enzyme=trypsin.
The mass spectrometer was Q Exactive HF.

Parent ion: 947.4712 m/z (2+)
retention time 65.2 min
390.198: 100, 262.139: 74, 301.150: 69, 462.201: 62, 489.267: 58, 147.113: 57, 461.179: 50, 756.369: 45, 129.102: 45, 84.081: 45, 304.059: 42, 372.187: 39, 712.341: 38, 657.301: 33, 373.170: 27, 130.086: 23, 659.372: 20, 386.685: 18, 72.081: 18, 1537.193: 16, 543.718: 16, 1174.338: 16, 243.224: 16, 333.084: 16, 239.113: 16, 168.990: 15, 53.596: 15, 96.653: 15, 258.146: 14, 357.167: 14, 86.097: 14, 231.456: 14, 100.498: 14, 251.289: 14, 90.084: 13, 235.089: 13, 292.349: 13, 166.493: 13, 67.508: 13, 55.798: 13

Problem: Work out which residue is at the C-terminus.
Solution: Residue: lysine (K).

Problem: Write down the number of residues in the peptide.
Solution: Its length is 17 residues.

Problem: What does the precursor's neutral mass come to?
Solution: 1892.928 Da = 2 × (m/z − 1.00728).

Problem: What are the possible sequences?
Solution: KGDC(cam)PVVSQYTGLVQDK
Estimated confidence: 99%
Alternatives: none

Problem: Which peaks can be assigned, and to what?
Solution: Imm-V = 72.081; Imm-K-NH3 = 84.081; Imm-L/I = 86.097; y1-H2O = 129.102; y1-NH3 = 130.086; y1 = 147.113; y2 = 262.139; b3 = 301.150; internal-GDC(cam) = 333.084; y3-H2O = 372.187; y3-NH3 = 373.170; y3 = 390.198; b4 = 461.179; y4 = 489.267; b6 = 657.301; y6 = 659.372; b7 = 756.369

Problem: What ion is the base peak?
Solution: Identity of m/z 390.198: y3 - the last 3 residues (QDK), charge 1+.

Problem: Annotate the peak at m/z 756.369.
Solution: m/z 756.369 is labelled b7, which refers to the first 7 residues (KGDCPVV), charge 1+.